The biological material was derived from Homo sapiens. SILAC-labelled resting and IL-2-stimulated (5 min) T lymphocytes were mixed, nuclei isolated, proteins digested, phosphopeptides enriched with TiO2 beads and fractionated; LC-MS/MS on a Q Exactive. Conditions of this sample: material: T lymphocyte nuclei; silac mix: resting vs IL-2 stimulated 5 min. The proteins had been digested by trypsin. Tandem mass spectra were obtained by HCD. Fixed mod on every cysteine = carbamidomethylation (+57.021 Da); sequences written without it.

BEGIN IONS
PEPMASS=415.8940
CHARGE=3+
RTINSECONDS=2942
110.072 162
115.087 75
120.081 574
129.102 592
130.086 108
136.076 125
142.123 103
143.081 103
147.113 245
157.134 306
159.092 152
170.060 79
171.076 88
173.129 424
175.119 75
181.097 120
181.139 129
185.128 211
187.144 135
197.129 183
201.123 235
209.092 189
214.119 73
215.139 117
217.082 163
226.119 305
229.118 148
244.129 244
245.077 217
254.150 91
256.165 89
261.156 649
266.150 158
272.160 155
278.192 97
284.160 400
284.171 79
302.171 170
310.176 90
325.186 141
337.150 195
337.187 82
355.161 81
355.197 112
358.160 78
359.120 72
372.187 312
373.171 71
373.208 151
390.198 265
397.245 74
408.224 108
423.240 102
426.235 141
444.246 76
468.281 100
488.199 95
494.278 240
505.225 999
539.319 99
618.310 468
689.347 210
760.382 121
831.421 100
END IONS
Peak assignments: {"147.113": "y1 +K", "261.156": "y2 +N", "390.198": "y3 +E", "505.225": "y4 +D", "618.310": "y5 +L", "689.347": "y6 +A", "760.382": "y7 +A", "831.421": "y8 +A", "215.139": "b2 +LT", "302.171": "b3 +S", "129.102": "y1-H2O", "130.086": "y1-NH3", "244.129": "y2-NH3", "372.187": "y3-H2O", "373.171": "y3-NH3", "488.199": "y4-NH3", "197.129": "b2-H2O", "284.160": "b3-H2O", "397.245": "b4-H2O", "468.281": "b5-H2O", "539.319": "b6-H2O", "187.144": "a2", "115.087": "int(AA-CO)", "143.081": "int(AA)", "157.134": "int(LA-CO)", "173.129": "int(SL-CO)", "185.128": "int(LA)", "201.123": "int(SL)", "214.119": "int(AAA)", "217.082": "int(DE-CO)", "229.118": "int(LD)", "245.077": "int(DE)", "254.150": "int(SLA-H2O)", "256.165": "int(LAA)", "272.160": "int(SLA)", "358.160": "int(LDE)", "359.120": "int(DEN)", "373.208": "int(TSLA)"}
Suggested sequence: LTSLAAALDENK (very high, 99%)
PTMs: none
Chemical formula: C53H92N14O20
Calculated monoisotopic mass: 1244.6612 Da
Precursor mass error: -0.9 ppm
Intensity explained: 69%
Source protein: Mitochondrial proton/calcium exchanger protein (LETM1, O95202)
Location: 668-679
Organism: Homo sapiens
Precursor neutral mass: 1244.660 Da
Order not shown by the fragments: L1-T2